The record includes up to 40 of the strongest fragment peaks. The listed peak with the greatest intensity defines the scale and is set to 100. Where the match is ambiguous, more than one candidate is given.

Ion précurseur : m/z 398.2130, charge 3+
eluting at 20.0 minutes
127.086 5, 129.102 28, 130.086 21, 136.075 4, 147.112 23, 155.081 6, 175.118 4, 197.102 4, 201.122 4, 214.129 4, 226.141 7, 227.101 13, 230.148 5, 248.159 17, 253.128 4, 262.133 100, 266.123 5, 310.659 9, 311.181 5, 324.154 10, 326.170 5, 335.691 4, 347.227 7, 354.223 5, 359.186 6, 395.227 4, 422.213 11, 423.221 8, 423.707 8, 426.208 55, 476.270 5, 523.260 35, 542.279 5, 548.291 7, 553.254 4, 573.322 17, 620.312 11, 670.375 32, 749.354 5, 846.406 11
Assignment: PGRPDPPEVTK
Confidence: very high
Mass error: -6.4 ppm
Share of listed intensity explained: 89%
Cleavages seen: 9 of 10
Protein's organism: Mus musculus
Observed mass: 1191.617 Da
Peak identities:
| m/z | ion |
|---|---|
| 127.086 | a2 |
| 129.102 | y1-H2O |
| 130.086 | y1-NH3 |
| 147.112 | y1 |
| 155.081 | b2 |
| 201.122 | int. VT |
| 214.129 | int. GR |
| 227.101 | int. PE |
| 230.148 | y2-H2O |
| 248.159 | y2 |
| 253.128 | b5-H2O++ |
| 262.133 | b5++ |
| 310.659 | b6++ |
| 311.181 | b3 |
| 324.154 | int. PPE |
| 326.170 | int. PEV |
| 335.691 | y6++ |
| 347.227 | y3 |
| 359.186 | b7++ |
| 423.221 | int. PPEV |
| 423.707 | b8++ |
| 426.208 | int. GRPD |
| 476.270 | y4 |
| 523.260 | b5 |
| 548.291 | y10++ |
| 573.322 | y5 |
| 620.312 | b6 |
| 670.375 | y6 |
| 846.406 | b8 |

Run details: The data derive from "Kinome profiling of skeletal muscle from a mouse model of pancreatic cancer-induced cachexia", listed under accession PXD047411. Species sampled: Mus musculus. Quadriceps lysate (1 mg protein) enriched on multiplexed kinase inhibitor beads, then reduced, alkylated and digested with trypsin; C18 cleanup; nanoLC C18 120-min gradient; Orbitrap data-dependent acquisition with HCD. The protein sample was treated with trypsin for digestion. Recorded with HCD fragmentation (instrument: Q Exactive HF).